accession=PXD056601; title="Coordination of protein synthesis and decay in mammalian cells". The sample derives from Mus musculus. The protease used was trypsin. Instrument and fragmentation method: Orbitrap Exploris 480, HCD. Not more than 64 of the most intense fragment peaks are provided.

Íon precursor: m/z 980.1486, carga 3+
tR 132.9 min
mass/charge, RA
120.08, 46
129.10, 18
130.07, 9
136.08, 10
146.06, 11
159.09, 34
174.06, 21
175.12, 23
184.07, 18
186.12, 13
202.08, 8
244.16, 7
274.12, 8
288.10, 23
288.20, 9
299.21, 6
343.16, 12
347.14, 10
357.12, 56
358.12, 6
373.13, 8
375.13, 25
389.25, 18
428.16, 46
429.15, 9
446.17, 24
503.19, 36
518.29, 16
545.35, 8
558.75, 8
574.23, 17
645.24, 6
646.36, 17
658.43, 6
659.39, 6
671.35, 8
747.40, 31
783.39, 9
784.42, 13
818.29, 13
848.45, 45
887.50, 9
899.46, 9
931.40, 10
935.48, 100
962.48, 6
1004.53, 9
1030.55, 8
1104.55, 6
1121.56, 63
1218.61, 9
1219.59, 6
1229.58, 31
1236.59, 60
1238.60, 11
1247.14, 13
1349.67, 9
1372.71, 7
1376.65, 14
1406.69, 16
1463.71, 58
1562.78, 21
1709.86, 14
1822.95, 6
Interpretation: (ac)-MNSAGADEIGKLFVGGLDWSTTQETLR [very strong, 99%]
Modified residues: acetylation on the N-terminus
Calculated monoisotopic mass: 2937.4178 Da
Precursor mass error: +2.1 ppm
Explained intensity: 84%
Bonds covered: 24 of 26
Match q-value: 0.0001
Protein match: DAZ-associated protein 1 (Dazap1, Q9JII5)
Position in protein: 1-27
Organism: Mus musculus
Residues the ladder does not order: D7-E8, G10-K11
Assignments: y1 175.12, y2 288.20, y3 389.25, y4 518.29, y5 646.36, y6 747.40, y7 848.45, y8 935.48, y9 1121.56, y10 1236.59, y11 1349.67, y12 1406.69, y13 1463.71, y14 1562.78, y15 1709.86, y16 1822.95, y18++ 1004.53, y23++ 1247.14, b1 174.06, b2 288.10, b3 375.13, b4 446.17, b5 503.19, b6 574.23, b8 818.29, b11++ 558.75, b12 1229.58, b13 1376.65, y3-H2O++ 186.12, b3-H2O 357.12, b4-H2O 428.16, a1 146.06, a3 347.14, int(NS-H2O) 184.07, int(NS) 202.08, int(WS) 274.12, int(IGK) 299.21, int(GGLD) 343.16, int(GADE) 373.13, imm F 120.08, imm W 159.09